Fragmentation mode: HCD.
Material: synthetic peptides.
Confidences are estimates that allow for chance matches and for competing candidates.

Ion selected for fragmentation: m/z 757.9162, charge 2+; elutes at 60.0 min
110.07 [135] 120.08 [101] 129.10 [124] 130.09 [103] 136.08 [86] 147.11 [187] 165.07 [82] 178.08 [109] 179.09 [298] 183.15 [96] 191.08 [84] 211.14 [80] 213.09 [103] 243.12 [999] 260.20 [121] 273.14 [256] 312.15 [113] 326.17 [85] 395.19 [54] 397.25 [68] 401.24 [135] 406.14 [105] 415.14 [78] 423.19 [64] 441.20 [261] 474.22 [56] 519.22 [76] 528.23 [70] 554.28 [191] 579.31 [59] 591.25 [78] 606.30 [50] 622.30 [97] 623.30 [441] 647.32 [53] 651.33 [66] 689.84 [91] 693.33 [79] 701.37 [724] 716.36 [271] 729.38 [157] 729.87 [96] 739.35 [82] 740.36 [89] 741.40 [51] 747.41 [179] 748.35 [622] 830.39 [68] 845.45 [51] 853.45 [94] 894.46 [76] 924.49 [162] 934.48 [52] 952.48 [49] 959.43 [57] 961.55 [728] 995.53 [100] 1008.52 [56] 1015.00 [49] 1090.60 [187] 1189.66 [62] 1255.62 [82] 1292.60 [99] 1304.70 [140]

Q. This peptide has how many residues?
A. Residue count: 14.

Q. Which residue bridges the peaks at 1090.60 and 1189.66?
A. The spacing comes out at 99.06. That corresponds to valine (V), residue mass 99.07.

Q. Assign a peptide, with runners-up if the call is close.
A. IPDVEPAAFLAMLK
Chance of being right: 0.99

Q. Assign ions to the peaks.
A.
120.08 F immonium
129.10 y1-H2O
130.09 y1-NH3
147.11 y1
183.15 a2
211.14 b2
260.20 y2
312.15 PDV internal
326.17 b3
441.20 PDVE internal
554.28 b5
651.33 b6
701.37 y13++
961.55 y9
1090.60 y10
1189.66 y11
1255.62 b12
1304.70 y12

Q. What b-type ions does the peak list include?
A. b2, b3, b5, b6 and b12.

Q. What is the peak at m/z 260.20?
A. That peak, m/z 260.20, is y2: the last 2 residues (LK), charge 1+.

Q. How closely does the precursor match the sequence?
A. By calculation the m/z is 757.9180, which means an error of -2.4 ppm.